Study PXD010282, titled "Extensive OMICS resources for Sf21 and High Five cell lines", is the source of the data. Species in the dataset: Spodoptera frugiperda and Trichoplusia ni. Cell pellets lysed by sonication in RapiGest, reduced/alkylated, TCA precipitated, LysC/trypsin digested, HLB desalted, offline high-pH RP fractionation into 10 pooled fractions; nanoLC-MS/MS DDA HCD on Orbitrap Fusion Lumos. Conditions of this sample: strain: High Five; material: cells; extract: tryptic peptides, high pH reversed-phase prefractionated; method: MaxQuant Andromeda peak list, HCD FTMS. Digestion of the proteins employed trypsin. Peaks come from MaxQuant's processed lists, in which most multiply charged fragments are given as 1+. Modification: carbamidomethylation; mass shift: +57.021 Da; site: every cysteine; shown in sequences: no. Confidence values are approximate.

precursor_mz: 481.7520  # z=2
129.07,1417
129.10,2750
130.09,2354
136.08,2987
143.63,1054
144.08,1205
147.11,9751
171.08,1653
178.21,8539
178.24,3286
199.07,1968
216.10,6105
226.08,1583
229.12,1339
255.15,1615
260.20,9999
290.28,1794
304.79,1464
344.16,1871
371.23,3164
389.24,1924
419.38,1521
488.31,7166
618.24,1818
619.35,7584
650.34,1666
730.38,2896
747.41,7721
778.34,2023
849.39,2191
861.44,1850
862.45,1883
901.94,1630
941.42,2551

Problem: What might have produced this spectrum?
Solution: TNQMVELK - confident, 99%

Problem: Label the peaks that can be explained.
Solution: y1-H2O (129.10) | y1-NH3 (130.09) | y1 (147.11) | b2-NH3 (199.07) | b2 (216.10) | VE internal (229.12) | y2 (260.20) | b3 (344.16) | y3-H2O (371.23) | y3 (389.24) | y4 (488.31) | y5 (619.35) | y6-NH3 (730.38) | y6 (747.41) | y7 (861.44) | y7 M+1 (862.45)

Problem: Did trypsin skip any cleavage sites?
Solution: It has none.

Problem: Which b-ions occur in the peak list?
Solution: b2 and b3.

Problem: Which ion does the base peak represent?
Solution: Ion y2 is the peak at m/z 260.20: the last 2 residues (LK), charge 1+.